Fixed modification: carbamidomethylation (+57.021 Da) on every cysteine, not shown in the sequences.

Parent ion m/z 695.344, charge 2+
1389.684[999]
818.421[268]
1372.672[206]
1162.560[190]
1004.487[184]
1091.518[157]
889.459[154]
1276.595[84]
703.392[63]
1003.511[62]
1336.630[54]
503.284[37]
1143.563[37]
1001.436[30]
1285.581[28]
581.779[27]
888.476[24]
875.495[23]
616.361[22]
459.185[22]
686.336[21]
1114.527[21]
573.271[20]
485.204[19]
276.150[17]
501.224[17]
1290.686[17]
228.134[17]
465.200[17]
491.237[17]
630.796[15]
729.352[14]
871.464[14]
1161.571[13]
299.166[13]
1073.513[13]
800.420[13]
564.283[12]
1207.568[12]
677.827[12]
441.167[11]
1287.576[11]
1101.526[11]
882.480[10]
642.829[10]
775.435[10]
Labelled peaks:
m/z 228.134: b2
m/z 276.150: y2
m/z 299.166: b3
m/z 501.224: b5
m/z 503.284: y4
m/z 573.271: y11-NH3^2
m/z 581.779: y11^2
m/z 616.361: y5
m/z 686.336: prec-H2O^2
m/z 703.392: y6
m/z 800.420: y7-H2O
m/z 818.421: y7
m/z 871.464: y8-H2O
m/z 889.459: y8
m/z 1001.436: b10
m/z 1004.487: y9
m/z 1073.513: y10-H2O
m/z 1091.518: y10
m/z 1114.527: b11
m/z 1162.560: y11
m/z 1276.595: y12
m/z 1389.684: prec
Assignment: LNASDAN[Deamidated]SLNIEK - 0.99
Modifications: deamidation on N7; Share of listed intensity explained: 78%; Protein match: Transaldolase (PDIGIT_LOCUS14027, A0A9W4UTG1); Residues: 264-276; Neutral mass: 1388.673 Da

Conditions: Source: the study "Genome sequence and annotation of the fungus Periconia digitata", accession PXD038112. The sample originates from Periconia digitata. Recorded for this sample: strain: Y3 (CNCM I-4278); material: mycelium. Proteins were cut into peptides with trypsin. Tandem mass spectra were obtained on timsTOF Pro.